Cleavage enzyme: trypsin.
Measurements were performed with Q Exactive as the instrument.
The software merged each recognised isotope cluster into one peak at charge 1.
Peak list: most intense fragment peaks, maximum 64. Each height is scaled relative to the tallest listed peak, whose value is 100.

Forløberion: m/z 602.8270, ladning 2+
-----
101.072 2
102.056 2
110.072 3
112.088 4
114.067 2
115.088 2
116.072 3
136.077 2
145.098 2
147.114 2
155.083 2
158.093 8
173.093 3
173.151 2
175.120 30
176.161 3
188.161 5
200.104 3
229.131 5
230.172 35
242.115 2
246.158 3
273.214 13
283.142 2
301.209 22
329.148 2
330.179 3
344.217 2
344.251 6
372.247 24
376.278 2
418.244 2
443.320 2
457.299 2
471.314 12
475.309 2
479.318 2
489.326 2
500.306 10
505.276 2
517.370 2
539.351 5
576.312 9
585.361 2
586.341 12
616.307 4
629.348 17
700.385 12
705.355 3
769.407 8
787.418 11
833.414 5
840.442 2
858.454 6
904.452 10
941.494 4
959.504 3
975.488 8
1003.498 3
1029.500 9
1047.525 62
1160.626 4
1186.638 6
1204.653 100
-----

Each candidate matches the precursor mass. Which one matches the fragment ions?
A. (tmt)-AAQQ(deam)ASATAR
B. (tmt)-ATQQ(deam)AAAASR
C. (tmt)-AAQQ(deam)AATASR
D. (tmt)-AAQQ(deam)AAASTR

Selected: A, (tmt)-AAQQ(deam)ASATAR. Tally of matched b and y ions: 16 for A, 3 for B, 11 for C and 11 for D.

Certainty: confident, 99%
Peaks accounted for:
- 101.072: immonium Q
- 112.088: immonium R-NH3
- 145.098: int(AT-CO)
- 155.083: int(AT-H2O)
- 158.093: y1-NH3
- 173.093: int(AT)
- 175.120: y1
- 200.104: int(AQ)
- 229.131: y2-NH3
- 230.172: intact tag
- 246.158: y2
- 273.214: a1
- 301.209: b1
- 329.148: int(AQQ(deam))
- 330.179: y3-NH3
- 344.251: a2
- 372.247: b2
- 418.244: y4
- 500.306: b3
- 505.276: y5
- 576.312: y6
- 629.348: b4
- 700.385: b5
- 705.355: y7
- 769.407: b6-H2O
- 787.418: b6
- 833.414: y8
- 840.442: b7-H2O
- 858.454: b7
- 904.452: y9
- 941.494: b8-H2O
- 959.504: b8
- 1204.653: prec